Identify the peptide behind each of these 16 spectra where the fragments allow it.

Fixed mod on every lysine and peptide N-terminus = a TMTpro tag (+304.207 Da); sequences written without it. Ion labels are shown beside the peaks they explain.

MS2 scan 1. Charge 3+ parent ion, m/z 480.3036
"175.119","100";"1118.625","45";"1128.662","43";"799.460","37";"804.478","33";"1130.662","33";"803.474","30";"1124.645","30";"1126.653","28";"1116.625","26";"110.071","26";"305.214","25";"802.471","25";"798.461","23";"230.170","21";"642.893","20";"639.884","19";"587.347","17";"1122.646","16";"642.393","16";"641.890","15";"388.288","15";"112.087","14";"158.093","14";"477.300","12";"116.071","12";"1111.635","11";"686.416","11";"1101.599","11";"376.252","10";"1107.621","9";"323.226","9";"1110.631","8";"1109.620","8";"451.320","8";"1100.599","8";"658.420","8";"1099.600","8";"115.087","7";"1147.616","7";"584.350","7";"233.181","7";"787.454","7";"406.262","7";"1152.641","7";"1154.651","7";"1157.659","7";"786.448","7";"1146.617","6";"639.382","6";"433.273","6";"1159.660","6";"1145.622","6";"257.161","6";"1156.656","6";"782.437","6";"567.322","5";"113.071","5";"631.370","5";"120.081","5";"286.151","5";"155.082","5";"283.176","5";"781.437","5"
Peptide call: no reliable match

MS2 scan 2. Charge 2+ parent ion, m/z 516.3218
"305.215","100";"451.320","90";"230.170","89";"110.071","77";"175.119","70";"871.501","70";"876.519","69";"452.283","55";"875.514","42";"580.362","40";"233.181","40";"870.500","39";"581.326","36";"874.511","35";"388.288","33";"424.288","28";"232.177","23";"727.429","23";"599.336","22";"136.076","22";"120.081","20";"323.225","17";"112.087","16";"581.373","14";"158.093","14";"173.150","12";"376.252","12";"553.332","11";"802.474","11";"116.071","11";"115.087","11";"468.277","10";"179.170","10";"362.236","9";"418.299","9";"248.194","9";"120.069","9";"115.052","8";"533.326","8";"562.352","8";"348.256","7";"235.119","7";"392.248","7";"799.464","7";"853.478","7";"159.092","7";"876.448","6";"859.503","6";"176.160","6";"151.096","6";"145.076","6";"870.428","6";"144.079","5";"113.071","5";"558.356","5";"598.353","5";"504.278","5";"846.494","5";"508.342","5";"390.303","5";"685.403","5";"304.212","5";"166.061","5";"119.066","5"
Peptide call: not identified

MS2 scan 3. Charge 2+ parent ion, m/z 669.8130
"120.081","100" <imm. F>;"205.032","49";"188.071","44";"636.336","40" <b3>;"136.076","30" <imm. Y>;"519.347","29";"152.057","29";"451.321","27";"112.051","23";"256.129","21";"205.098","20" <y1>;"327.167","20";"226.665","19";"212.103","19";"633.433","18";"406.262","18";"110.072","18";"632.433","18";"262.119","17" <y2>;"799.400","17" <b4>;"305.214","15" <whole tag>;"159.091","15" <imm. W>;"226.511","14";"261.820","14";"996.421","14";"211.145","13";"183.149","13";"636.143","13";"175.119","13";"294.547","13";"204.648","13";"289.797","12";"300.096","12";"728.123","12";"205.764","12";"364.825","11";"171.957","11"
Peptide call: AMEYMFGW
Posterior probability: 0.65

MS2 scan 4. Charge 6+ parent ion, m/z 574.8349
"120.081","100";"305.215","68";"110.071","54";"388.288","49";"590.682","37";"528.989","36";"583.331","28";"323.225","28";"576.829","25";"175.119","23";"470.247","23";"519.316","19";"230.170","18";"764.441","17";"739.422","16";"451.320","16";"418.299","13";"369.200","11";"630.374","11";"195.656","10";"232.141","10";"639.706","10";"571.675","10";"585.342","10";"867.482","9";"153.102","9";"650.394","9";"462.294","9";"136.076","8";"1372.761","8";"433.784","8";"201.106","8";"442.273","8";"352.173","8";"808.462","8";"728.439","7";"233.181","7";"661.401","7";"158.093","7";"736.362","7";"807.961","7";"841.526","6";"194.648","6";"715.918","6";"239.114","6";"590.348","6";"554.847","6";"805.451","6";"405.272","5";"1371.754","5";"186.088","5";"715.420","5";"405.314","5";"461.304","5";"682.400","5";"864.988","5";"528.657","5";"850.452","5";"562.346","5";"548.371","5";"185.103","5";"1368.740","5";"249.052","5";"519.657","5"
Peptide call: not identified

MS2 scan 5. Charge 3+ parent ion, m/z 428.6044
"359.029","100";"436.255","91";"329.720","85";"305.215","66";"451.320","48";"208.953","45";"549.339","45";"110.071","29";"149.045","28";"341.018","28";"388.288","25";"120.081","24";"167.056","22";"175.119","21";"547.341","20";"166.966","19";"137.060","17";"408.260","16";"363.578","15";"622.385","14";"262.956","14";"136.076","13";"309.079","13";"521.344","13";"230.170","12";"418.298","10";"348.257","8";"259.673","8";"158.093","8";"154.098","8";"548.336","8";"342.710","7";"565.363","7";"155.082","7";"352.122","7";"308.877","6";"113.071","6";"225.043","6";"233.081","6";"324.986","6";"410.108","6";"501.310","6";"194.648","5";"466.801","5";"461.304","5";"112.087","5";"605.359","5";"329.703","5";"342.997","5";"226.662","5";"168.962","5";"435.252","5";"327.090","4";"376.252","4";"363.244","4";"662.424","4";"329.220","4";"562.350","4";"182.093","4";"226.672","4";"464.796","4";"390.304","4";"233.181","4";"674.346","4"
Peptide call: unassigned

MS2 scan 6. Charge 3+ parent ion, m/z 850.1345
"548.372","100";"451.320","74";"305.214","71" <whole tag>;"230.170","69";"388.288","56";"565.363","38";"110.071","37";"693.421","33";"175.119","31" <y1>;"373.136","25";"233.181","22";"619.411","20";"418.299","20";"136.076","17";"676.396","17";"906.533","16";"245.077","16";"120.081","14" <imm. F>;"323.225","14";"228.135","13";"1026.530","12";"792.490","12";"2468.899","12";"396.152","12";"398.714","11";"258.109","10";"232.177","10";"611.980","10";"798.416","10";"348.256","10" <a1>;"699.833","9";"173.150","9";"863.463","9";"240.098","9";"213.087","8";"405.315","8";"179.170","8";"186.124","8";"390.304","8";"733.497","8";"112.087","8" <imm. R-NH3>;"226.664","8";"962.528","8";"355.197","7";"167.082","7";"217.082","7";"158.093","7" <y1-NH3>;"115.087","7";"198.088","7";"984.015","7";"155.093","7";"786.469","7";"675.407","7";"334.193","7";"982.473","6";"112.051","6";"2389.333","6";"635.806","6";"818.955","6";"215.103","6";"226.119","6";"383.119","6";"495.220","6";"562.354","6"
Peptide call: AGFSEKFLNEMIAPVMR
Posterior probability: 0.60
Other contenders: SDRQQFLGHMRGSLLTLQR picked at isotope +1 (0.10)
More than one peptide fits the precursor and some of the fragments.

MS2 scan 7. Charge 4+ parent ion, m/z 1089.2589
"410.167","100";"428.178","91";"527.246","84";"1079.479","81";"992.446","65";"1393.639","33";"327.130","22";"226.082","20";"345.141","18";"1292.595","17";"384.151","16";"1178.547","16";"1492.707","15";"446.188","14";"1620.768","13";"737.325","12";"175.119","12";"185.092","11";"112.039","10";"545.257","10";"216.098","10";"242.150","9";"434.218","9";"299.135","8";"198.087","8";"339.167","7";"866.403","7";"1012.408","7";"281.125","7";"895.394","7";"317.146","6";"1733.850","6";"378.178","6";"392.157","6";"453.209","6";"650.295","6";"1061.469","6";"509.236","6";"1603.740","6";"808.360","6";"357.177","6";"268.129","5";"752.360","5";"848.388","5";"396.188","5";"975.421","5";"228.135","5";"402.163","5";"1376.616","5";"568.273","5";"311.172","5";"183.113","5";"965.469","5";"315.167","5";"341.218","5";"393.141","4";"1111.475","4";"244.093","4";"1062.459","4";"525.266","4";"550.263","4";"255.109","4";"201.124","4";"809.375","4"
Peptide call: no peptide assigned

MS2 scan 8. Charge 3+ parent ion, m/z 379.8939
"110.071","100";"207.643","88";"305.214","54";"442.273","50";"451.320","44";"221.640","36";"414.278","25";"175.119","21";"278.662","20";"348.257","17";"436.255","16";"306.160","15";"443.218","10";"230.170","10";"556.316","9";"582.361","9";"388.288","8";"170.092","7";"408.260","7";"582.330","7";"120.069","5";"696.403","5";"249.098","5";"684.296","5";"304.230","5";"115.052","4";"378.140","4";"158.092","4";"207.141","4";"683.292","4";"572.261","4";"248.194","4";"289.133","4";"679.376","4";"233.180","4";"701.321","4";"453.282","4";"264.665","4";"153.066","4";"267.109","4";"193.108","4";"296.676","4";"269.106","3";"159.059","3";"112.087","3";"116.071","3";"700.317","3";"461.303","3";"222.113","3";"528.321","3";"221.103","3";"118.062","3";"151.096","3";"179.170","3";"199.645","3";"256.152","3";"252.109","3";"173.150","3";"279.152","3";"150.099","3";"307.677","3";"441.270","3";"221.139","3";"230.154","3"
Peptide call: not identified

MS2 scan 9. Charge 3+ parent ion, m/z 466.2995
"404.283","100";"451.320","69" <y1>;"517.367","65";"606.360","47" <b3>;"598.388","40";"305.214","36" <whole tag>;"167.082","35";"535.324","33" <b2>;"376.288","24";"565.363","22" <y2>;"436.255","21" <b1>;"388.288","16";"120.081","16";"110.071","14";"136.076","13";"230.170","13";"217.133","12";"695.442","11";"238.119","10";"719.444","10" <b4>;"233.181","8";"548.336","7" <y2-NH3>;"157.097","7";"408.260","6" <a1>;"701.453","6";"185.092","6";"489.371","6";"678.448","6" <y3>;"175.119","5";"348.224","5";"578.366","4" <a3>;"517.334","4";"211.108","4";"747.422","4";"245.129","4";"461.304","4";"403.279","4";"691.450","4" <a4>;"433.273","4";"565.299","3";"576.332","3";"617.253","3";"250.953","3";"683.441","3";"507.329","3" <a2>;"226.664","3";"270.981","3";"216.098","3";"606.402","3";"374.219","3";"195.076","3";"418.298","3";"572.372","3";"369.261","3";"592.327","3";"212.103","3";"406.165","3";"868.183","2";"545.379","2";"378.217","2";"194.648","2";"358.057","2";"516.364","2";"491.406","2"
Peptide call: MVALLNK
Posterior probability: 0.90
Chemical formula: C51[13C]14H115N11[15N]4O15S | Calculated monoisotopic mass: 1395.8769 Da | Source protein: Catenin beta-1 (CTNNB1, P35222) | Organism: Homo sapiens | Order taken from the database: none

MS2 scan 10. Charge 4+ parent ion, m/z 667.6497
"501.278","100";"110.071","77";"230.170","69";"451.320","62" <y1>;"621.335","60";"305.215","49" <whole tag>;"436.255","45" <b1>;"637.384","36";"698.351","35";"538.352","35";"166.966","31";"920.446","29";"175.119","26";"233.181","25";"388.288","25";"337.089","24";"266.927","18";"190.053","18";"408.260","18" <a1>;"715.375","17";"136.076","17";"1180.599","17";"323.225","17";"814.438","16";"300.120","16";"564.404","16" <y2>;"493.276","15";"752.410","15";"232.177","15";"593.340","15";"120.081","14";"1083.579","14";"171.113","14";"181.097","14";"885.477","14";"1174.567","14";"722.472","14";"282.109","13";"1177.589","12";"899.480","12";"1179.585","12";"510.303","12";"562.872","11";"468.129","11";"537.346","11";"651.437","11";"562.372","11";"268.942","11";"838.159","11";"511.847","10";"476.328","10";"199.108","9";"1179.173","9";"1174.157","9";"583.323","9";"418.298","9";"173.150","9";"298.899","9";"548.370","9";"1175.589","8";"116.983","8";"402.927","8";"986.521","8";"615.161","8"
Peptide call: MSEKDTKEEILK
Posterior probability: 0.40

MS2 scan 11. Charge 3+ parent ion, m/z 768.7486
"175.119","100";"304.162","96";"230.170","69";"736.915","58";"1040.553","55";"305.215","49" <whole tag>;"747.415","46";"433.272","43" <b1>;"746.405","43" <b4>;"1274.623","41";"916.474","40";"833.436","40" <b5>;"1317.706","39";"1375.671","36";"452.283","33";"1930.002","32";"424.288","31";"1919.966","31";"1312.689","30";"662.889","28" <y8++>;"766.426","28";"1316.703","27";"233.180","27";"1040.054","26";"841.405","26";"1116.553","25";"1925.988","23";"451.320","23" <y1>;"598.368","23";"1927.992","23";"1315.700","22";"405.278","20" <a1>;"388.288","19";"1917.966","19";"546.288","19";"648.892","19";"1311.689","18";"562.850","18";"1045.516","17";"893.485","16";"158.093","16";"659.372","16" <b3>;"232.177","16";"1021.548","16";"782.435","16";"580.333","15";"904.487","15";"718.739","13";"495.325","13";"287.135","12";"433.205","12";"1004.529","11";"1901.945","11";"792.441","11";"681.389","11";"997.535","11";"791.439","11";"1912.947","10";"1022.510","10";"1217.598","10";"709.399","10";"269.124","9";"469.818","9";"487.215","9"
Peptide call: QEPSSFRWTTSLEK
Posterior probability: 0.50

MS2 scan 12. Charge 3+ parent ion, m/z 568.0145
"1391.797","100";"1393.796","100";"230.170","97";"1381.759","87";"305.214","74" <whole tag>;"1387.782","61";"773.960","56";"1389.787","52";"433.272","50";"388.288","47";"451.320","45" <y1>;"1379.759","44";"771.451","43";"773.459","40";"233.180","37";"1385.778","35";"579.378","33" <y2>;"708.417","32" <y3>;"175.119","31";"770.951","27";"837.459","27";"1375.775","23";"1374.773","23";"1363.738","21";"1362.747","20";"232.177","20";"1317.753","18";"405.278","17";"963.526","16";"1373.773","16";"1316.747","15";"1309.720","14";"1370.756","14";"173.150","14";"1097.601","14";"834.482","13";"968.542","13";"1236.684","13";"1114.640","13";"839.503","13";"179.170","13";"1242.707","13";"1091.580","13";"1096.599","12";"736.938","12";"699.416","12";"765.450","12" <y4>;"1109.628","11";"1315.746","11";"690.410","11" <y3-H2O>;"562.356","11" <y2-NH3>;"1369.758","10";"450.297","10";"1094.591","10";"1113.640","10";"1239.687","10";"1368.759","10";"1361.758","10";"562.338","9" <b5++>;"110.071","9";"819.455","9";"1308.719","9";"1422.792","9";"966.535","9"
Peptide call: AKEGEQK
Posterior probability: 0.75

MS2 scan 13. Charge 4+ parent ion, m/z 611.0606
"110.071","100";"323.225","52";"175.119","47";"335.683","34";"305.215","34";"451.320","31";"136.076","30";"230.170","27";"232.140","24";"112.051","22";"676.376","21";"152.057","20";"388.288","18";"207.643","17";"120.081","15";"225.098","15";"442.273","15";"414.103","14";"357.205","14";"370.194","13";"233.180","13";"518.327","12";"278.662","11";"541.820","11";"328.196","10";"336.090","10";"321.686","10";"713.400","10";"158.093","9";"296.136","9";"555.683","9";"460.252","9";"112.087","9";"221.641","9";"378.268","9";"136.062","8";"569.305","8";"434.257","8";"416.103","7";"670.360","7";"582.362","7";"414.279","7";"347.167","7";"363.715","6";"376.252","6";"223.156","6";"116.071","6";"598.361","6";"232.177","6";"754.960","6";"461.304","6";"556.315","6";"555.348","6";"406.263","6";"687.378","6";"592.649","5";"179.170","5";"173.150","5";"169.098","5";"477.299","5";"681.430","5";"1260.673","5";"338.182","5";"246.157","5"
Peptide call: no peptide assigned

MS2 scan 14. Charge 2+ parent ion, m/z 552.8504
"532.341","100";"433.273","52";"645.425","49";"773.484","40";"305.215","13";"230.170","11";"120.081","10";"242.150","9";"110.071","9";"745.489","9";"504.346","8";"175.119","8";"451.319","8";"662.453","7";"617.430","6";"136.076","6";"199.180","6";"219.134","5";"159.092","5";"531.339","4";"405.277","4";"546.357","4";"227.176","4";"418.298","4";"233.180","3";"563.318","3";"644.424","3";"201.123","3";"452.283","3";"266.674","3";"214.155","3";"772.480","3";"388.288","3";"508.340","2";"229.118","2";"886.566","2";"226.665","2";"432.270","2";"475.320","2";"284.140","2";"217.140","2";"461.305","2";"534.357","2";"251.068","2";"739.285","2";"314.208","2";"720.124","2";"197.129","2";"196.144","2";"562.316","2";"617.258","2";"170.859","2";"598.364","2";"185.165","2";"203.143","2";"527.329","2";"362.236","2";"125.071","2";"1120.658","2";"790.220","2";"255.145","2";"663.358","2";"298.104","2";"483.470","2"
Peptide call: none found

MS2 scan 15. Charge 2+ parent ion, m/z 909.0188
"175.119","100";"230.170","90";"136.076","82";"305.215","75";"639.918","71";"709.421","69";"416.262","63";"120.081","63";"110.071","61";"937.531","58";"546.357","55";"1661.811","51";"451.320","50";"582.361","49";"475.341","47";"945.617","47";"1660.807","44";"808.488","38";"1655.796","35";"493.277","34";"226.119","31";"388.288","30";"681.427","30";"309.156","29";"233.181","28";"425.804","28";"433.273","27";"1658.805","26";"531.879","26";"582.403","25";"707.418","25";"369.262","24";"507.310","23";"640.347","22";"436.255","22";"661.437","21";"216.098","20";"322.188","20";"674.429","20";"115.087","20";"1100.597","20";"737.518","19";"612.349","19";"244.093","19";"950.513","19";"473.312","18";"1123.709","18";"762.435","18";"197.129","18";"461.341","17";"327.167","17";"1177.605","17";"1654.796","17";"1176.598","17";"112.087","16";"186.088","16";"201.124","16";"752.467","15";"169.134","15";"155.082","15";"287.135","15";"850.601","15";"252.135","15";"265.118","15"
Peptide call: unidentified

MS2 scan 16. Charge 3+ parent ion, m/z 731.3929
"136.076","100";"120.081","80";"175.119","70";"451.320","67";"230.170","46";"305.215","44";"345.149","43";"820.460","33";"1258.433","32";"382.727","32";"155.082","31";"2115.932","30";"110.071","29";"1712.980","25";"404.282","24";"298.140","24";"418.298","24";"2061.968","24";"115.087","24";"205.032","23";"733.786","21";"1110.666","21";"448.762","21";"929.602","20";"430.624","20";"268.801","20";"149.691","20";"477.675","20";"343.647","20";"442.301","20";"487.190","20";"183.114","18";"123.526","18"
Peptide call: no reliable match

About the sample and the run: Organism of origin: Homo sapiens. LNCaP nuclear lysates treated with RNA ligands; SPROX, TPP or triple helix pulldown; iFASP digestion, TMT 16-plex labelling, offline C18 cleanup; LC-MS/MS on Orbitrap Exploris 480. Conditions of this sample: strain: LNCaP; material: nuclear lysate. Enzyme: trypsin. Instrument = Orbitrap Exploris 480; fragmentation = HCD.